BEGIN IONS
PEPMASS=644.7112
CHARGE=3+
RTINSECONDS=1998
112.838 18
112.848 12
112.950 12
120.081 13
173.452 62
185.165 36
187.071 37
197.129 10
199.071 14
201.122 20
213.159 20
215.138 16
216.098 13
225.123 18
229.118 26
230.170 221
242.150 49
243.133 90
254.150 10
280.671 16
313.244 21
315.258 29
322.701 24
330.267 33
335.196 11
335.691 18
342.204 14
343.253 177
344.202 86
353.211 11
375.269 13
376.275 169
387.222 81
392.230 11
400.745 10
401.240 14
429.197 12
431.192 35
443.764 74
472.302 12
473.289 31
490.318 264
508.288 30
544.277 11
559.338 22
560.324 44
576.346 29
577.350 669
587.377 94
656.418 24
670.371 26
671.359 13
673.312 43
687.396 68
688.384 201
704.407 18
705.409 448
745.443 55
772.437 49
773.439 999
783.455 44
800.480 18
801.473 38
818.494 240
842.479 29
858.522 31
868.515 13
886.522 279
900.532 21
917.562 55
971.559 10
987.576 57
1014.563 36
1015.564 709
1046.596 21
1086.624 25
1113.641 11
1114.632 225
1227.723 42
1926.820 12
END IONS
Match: [+229.1629]-LPFGEIEVLQSNK[+229.1629], probability 99%
Modifications: a TMT 6/10/11-plex tag on the N-terminus and a TMT 6/10/11-plex tag on K13
Theoretical neutral mass: 1931.1134 Da
Error: -0.8 ppm
Explained intensity: 87%
Bond coverage: 10 of 12
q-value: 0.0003
Observed mass: 1931.112 Da
Assigned peaks: 376.275 y1, 490.318 y2, 577.350 y3, 705.409 y4, 353.211 y4(2+), 818.494 y5, 917.562 y6, 1046.596 y7, 343.253 b1, 587.377 b3, 773.439 b5, 886.522 b6, 1015.564 b7, 1114.632 b8, 1227.723 b9, 473.289 y2-17, 559.338 y3-18, 560.324 y3-17, 687.396 y4-18, 688.384 y4-17, 344.202 y4-18(2+), 800.480 y5-18, 801.473 y5-17, 400.745 y5-18(2+), 401.240 y5-17(2+), 900.532 y6-17, 868.515 b6-18, 315.258 a1, 745.443 a5, 858.522 a6, 987.576 a7, 185.165 internal-VL-28, 187.071 internal-GE, 201.122 internal-EV-28, 213.159 internal-VL, 215.138 internal-EI-28, 216.098 internal-QS, 225.123 internal-EI-18, 229.118 internal-EV, 242.150 internal-LQ, 243.133 internal-EI, 342.204 internal-IEV, 429.197 internal-GEIE, 431.192 internal-PFGE, 544.277 internal-PFGEI, 120.081 Imm-F, 230.170 intact tag

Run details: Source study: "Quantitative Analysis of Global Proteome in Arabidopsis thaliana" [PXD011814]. The sample was taken from Arabidopsis thaliana. Experimental condition: material: seedling. The digesting enzyme was trypsin. Instrument: Q Exactive (fragmentation by HCD).